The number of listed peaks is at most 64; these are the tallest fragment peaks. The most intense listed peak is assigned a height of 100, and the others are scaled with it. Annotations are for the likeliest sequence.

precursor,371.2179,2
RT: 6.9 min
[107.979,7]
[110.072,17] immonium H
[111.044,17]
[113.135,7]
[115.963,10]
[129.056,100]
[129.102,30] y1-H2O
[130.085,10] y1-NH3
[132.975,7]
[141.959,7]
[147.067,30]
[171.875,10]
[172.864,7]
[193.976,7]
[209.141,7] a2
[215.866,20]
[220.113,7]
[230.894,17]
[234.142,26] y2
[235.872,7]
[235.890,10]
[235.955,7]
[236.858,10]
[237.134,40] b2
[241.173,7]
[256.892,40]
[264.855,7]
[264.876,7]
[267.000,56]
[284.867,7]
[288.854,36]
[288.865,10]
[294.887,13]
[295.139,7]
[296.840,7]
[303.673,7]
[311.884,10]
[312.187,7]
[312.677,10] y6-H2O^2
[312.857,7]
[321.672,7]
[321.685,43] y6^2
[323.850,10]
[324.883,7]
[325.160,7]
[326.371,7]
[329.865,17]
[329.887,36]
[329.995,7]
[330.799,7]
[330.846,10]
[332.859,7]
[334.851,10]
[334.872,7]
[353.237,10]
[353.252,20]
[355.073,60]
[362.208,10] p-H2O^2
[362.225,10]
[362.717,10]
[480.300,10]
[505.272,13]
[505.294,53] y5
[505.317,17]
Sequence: VHSAISK
Certainty: moderate

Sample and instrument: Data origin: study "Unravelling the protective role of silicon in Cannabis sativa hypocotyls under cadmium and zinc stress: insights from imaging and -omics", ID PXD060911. Taxonomy: Cannabis sativa. Recorded for this sample: material: hypocotyl; treatment: cadmium + silicon. The digest was prepared with trypsin. For these measurements the instrument was TripleTOF 6600 and fragmentation was done by CID.